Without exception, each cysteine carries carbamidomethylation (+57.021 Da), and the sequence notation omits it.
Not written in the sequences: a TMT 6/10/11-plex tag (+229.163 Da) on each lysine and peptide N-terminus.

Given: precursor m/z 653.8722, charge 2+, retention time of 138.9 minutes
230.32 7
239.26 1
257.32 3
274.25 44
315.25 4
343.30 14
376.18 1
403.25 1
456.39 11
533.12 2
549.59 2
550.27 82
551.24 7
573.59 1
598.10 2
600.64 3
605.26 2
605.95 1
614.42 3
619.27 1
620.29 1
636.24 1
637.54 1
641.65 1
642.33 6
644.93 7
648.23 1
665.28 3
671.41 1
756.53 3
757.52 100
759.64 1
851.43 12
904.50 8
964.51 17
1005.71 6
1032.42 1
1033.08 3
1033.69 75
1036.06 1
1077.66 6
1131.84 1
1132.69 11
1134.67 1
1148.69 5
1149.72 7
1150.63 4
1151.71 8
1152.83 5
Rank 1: LLWDFEVR
How sure: 99%
PTMs: only the fixed ones | Molecular formula: C60[13C]4H96N13[15N]O15 | Theoretical neutral mass: 1305.7284 Da | Intensity explained: 83% | Cleavages seen: 7 of 7 | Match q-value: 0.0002 | Protein's organism: Paratrimastix pyriformis | Neutral mass: 1305.730 Da
Matched peaks: [(274.25, "y2"), (403.25, "y3"), (550.27, "y4"), (665.28, "y5"), (851.43, "y6"), (964.51, "y7"), (343.30, "b1"), (456.39, "b2"), (642.33, "b3"), (757.52, "b4"), (904.50, "b5"), (1033.69, "b6"), (1132.69, "b7"), (257.32, "y2-NH3"), (315.25, "a1"), (614.42, "a3"), (644.93, "precursor-H2O^2"), (551.24, "y4 isotope")]

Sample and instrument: Sample origin: Paratrimastix pyriformis. The sample: material: cells; tmt channels: differential centrifugation subcellular fractions (LOPIT). The digestion used trypsin. Peptides were fragmented with CID and the spectra were recorded on Orbitrap Fusion. Fragment m/z values are accurate only to about 0.5.